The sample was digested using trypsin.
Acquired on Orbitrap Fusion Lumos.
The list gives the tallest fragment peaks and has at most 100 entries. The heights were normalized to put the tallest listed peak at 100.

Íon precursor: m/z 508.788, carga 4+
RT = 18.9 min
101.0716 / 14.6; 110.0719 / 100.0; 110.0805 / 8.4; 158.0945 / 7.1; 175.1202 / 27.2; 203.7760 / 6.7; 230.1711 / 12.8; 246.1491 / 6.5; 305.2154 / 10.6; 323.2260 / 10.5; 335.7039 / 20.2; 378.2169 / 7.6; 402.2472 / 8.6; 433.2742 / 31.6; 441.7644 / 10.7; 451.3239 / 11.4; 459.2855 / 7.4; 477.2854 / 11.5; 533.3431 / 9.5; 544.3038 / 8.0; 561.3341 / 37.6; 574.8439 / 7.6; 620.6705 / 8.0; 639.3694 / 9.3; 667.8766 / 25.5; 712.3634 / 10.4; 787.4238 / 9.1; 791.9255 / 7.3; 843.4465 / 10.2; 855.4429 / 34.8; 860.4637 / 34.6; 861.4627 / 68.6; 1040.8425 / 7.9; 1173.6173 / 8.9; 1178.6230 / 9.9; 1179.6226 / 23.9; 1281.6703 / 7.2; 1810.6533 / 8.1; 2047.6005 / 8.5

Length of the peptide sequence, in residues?
12 amino acid residues.

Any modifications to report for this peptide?
Yep: a TMTpro tag on the N-terminus and a TMTpro tag on K8.

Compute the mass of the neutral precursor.
Using (m/z − 1.00728) × 4, the mass is 2031.123 Da.

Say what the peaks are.
175.1202 y1 +R, 402.2472 y3 +NI, 574.8439 y7++, 639.3694 y8++ +E, 667.8766 y9++ +G, 433.2742 b1 +(+304.21)-Q, 561.3341 b2 +Q, 378.2169 b4++ +HG, 544.3038 b9+++, 158.0945 y1-NH3, 791.9255 y11-NH3++, 533.3431 a2, 101.0716 imm(Q), 110.0719 imm(H), 305.2154 intact tag

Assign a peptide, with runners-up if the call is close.
* (+304.21)-QQHGEANK(+304.21)ENIR | 99%